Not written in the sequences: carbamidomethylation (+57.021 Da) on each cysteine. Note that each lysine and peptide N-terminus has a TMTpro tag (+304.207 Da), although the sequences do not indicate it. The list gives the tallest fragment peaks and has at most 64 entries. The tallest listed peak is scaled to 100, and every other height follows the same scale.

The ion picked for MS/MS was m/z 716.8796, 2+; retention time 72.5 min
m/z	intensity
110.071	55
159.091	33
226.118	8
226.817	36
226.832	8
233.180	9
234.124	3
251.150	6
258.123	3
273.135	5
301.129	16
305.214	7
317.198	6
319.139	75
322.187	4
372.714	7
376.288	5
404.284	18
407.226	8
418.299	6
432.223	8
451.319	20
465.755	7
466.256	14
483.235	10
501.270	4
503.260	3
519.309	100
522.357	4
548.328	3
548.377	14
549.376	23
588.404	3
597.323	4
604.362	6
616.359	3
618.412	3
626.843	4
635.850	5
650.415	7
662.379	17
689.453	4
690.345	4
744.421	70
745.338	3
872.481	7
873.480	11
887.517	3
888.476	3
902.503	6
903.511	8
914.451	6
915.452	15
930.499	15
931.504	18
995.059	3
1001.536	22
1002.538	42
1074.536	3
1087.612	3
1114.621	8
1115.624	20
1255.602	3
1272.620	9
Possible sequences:
1) VDPQWAIHY (prob. 0.99)
Mods: only the fixed ones
Chemical formula: C62[13C]7H98N14[15N]2O17
Monoisotopic mass: 1431.7471 Da
Explained intensity: 56%
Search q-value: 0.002
Measured neutral mass: 1431.745 Da
Cleavage: one end was not made by the enzyme
Fragment assignments: 519.309 is b2, 319.139 is y2, 744.421 is b4, 110.071 is imm H, 159.091 is imm W, 1001.536 is b6, 404.284 is b1, 301.129 is y2-H2O, 930.499 is b5, 483.235 is int(PQWA), 226.118 is int(PQ), 1114.621 is b7, 432.223 is y3, 305.214 is cleaved tag, 902.503 is a5, 914.451 is y7, 251.150 is int(IH), 376.288 is a1, 322.187 is int(AIH), 503.260 is y4, 258.123 is int(WA), 616.359 is b3

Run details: Protease for the digest: trypsin. The data come from Orbitrap Fusion Lumos.